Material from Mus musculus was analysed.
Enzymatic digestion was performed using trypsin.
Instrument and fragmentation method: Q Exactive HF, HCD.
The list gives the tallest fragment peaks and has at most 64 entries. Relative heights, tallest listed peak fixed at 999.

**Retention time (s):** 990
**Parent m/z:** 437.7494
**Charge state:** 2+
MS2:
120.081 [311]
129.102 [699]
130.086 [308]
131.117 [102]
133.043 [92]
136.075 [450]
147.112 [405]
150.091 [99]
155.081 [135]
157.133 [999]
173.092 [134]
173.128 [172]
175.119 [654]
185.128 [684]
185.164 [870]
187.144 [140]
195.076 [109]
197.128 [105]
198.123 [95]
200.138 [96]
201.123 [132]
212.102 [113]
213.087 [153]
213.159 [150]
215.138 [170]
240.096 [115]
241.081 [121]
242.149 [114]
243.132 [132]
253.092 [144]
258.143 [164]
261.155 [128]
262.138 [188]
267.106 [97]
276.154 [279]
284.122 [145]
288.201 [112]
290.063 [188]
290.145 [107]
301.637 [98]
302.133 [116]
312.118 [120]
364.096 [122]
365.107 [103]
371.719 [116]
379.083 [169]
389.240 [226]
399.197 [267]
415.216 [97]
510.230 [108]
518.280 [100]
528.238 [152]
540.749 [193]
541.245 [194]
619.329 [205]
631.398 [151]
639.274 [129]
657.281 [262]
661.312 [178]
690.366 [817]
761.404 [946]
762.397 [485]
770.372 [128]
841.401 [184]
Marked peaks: 157.133 (a2), 761.404 (y7), 690.366 (y6), 129.102 (y1-H2O), 185.128 (b2), 147.112 (y1), 130.086 (y1-NH3), 276.154 (y2), 389.240 (y3), 619.329 (y5), 258.143 (y2-H2O), 284.122 (int(ATE-H2O)), 302.133 (int(ATE)), 518.280 (y4), 415.216 (int(ATEL))
Leading candidate: IAATELEK (firm)
Mods: none
Formula: C38H67N9O14
Share of listed intensity explained: 41%
Protein match: Troponin I, fast skeletal muscle (Tnni2, P13412)
Residues: 25-32
Protein's organism: Mus musculus
Cleavage: one end was not made by the enzyme
Order taken from the database: none